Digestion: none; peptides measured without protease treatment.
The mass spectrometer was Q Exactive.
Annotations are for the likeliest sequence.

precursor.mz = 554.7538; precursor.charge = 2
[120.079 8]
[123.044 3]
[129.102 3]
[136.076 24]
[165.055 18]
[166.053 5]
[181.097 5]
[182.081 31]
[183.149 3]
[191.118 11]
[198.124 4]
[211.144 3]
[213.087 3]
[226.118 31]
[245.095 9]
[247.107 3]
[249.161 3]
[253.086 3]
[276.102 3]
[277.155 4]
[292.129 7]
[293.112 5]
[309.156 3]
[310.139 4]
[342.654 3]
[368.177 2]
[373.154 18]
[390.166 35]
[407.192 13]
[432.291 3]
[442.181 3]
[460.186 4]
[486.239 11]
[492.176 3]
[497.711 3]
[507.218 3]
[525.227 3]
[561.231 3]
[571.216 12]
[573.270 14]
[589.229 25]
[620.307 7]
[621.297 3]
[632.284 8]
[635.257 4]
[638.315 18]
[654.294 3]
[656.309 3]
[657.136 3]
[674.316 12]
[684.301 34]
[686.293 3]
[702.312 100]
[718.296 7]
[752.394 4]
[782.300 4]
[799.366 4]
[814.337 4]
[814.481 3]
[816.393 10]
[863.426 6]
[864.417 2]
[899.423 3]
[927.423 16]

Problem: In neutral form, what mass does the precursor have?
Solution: 1107.493 Da, found by subtracting 1.00728 from the m/z and multiplying the difference by 2.

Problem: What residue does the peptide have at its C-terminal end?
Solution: That is tyrosine (Y).

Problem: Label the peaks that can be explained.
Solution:
182.081,y1
310.139,y2
407.192,y3
211.144,b2
486.239,b4
573.270,b5
702.312,b6
799.366,b7
927.423,b8
292.129,y2-H2O
293.112,y2-NH3
390.166,y3-NH3
638.315,b6-CH4SO
684.301,b6-H2O
863.426,b8-CH4SO
183.149,a2
674.316,a6
198.124,internal-PQ-CO
226.118,internal-PQ
245.095,internal-PM[Oxidation]
276.102,internal-M[Oxidation]Q
373.154,internal-PM[Oxidation]Q
460.186,internal-PM[Oxidation]QS
492.176,internal-M[Oxidation]QSE
589.229,internal-PM[Oxidation]QSE
136.076,imm. Y

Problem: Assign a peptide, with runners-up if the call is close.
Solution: IPM[Oxidation]QSEPQY [98%]

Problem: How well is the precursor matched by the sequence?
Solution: The theoretical value, m/z 554.7526, yields a relative error of +2.2 ppm.

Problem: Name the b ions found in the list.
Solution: b2, b4, b5, b6, b7 and b8.